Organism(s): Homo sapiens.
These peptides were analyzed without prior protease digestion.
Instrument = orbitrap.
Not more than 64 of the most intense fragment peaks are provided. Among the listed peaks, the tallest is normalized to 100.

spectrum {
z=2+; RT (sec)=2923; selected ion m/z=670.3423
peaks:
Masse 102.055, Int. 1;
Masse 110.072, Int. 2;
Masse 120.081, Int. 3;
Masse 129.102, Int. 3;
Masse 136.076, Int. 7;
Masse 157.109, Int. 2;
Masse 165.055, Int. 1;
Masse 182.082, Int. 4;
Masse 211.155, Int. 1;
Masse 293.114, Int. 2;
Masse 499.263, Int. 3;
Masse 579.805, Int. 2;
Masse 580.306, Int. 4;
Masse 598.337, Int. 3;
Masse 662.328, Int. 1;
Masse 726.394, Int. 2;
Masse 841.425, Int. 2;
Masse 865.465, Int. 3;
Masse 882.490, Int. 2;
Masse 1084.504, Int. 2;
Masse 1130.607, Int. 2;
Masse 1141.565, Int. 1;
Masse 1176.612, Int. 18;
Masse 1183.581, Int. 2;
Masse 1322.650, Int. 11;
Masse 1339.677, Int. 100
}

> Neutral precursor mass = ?
Multiplying (m/z − 1.00728) by 2 gives a neutral mass of 1338.670 Da.

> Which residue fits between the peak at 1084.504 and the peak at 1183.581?
The spacing of 99.077 matches valine (V), whose residue mass is 99.068.

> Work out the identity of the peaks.
mz,ion
182.08,y1 +Y
841.43,y6
1084.50,y8 +NE
1183.58,y9 +V
499.26,b4
598.34,b5 +V
726.39,b6 +Q
882.49,b7 +R
579.81,b9(2+) +FE
293.11,y2-18
865.47,b7-17
1141.57,b9-17
1339.68,prec
102.06,immonium E
120.08,immonium F
136.08,immonium Y

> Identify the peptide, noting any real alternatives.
{"RVNEVQRFEY": 0.99}